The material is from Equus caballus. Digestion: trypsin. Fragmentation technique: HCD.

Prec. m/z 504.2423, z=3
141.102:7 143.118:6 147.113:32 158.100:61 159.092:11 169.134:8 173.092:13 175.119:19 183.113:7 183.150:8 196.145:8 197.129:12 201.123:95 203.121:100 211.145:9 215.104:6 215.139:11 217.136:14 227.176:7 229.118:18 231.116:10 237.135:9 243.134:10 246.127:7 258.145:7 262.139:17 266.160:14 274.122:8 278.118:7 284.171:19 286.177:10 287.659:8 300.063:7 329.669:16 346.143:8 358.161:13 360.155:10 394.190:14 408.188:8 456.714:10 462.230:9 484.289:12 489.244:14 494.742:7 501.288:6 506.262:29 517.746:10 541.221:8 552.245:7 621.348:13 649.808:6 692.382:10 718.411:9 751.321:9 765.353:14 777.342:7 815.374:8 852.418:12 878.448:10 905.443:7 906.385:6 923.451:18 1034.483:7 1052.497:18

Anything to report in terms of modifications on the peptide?
Yes. Present: carbamidomethylation on C7.

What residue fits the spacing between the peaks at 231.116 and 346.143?
They sit 115.027 apart, and that matches aspartate (D) (residue mass 115.027).

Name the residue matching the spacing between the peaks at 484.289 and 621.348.
With a residue mass of 137.059, histidine (H) matches the gap of 137.059.

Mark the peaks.
m/z 147.113: y1
m/z 284.171: y2
m/z 484.289: y4
m/z 621.348: y5
m/z 692.382: y6
m/z 852.418: y7
m/z 923.451: y8
m/z 462.230: y8^2
m/z 1052.497: y9
m/z 231.116: b2
m/z 346.143: b3
m/z 266.160: y2-18
m/z 905.443: y8-18
m/z 1034.483: y9-18
m/z 517.746: y9-18^2
m/z 203.121: a2
m/z 358.161: int. DIE

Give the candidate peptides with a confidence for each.
MVDIEAC[+57.0215]AHTVHK
Posterior probability: 99%
Probably co-isolated: KC[+57.0215]IVPFDK (2+), giving y2 262.139, b4 501.288, y4 506.262, y6 718.411, y7 878.448